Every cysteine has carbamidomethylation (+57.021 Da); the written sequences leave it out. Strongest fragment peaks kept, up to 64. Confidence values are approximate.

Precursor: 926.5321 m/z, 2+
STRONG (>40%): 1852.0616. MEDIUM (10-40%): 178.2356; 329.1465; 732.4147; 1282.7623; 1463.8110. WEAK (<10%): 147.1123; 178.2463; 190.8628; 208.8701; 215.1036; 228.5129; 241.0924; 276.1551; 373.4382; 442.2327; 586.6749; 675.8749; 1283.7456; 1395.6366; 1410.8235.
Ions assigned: [(147.1123, "y1 +K"), (276.1551, "y2 +E"), (1410.8235, "y12"), (215.1036, "b2 +DV"), (329.1465, "b3 +N"), (442.2327, "b4 +L"), (675.8749, "b12²⁺"), (1463.8110, "b13 +L"), (732.4147, "b13²⁺"), (1852.0616, "parent")]
Match: DVNLKPDRPTTLLIEK, probability 90%
Modifications: none
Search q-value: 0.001
Source protein: Geranylgeranyl transferase type-2 subunit beta (LOC113492201, A0A7E5VAP8)
Protein's organism: Trichoplusia ni
Measured neutral mass: 1851.050 Da

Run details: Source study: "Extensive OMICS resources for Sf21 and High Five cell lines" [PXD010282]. Species in the dataset: Spodoptera frugiperda and Trichoplusia ni. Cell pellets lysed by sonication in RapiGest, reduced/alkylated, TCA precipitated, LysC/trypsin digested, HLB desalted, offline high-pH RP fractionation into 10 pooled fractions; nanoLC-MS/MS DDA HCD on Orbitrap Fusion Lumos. Sample conditions: strain: High Five; material: cells; extract: tryptic peptides, high pH reversed-phase prefractionated; method: MaxQuant Andromeda peak list, HCD FTMS. The peptides result from digestion with trypsin. Multiply charged fragments may be listed at their singly charged m/z, since the data were charge-deconvoluted.